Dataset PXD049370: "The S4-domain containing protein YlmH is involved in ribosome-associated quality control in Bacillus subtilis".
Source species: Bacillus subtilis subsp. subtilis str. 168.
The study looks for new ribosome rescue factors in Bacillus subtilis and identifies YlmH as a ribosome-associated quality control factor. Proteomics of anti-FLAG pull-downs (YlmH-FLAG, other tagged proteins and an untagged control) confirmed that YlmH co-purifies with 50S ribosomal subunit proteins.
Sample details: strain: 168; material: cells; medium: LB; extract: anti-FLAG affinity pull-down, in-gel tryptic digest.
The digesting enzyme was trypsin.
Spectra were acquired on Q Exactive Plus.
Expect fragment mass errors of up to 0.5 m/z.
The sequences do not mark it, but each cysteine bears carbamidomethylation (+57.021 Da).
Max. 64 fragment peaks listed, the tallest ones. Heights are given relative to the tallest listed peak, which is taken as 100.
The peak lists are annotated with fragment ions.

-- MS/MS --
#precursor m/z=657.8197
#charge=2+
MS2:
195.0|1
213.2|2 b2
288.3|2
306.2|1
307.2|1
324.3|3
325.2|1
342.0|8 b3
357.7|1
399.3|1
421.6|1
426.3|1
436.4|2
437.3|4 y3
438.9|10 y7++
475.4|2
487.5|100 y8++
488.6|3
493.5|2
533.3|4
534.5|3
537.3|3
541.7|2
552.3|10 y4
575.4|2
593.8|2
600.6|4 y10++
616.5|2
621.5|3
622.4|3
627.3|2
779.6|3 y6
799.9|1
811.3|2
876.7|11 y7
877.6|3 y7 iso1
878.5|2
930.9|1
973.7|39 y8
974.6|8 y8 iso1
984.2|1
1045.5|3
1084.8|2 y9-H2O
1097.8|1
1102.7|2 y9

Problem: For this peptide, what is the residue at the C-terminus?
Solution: Arginine, symbol R.

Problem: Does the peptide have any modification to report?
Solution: Negative.

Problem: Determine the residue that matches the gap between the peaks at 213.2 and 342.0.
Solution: Gap: 128.8 | Match: glutamate (E) | Residue mass: 129.0

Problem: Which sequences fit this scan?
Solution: DPEPPNIDYVR
Confidence: 99%

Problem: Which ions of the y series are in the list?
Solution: y3, y4, y6, y7, y8, y9 and y10.

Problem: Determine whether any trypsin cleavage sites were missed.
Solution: No missed sites.